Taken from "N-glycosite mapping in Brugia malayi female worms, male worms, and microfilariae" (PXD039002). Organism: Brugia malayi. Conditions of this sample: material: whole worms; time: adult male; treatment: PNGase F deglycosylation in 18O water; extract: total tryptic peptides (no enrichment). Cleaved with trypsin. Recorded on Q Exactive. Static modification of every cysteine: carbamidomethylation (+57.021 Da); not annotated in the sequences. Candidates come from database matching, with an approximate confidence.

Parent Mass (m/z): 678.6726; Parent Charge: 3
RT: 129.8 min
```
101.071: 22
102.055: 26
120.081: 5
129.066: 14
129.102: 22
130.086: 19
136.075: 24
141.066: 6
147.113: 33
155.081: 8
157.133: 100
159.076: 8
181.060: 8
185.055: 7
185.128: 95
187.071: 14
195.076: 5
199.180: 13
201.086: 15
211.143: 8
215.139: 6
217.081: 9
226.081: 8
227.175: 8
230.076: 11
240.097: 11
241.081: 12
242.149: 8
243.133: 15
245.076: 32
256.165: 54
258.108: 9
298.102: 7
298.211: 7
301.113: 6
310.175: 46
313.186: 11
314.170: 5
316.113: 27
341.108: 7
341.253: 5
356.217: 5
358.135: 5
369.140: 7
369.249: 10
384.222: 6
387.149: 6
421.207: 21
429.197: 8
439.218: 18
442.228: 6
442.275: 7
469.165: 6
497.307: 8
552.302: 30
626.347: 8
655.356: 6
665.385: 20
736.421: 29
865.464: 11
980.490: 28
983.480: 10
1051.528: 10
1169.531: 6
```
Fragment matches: a2 = 157.133, b2 = 185.128, b3 = 256.165, y2 = 310.175, y1 = 147.113, internal DE = 245.076, y4 = 552.302, y6 = 736.421, y8 = 980.490, internal ADE = 316.113, Imm-E = 102.055, Imm-Y = 136.075, y1-H2O = 129.102, Imm-Q = 101.071, y3-H2O = 421.207, y5 = 665.385, y1-NH3 = 130.086, y3 = 439.218, internal EA = 201.086, internal IE = 243.133, internal DA = 187.071, internal II-CO = 199.180, internal ND = 230.076, internal QE-H2O = 240.097, internal ALQ = 313.186, y7 = 865.464, y9 = 1051.528, b4 = 369.249, b9 = 983.480, internal QE = 258.108, internal DE-CO = 217.081, internal II = 227.175, b5 = 497.307, internal DEAI = 429.197, b6 = 626.347, internal DA-CO = 159.076, internal LQ = 242.149, internal LAL = 298.211, internal ADE-H2O = 298.102, internal ALQE = 442.228, b11 = 1169.531, internal IE-CO = 215.139, internal ADEA = 387.149, internal NDA = 301.113, internal QND = 358.135, a4 = 341.253, internal EAI = 314.170, internal IIE = 356.217
Top hit: ALALQEQNDADEAIIEYK (near certain, 99%)
Mods: none; Formula: C88H140N22O33; Theoretical neutral mass: 2032.9953 Da; Share of listed intensity explained: 88%; Taxon: Brugia malayi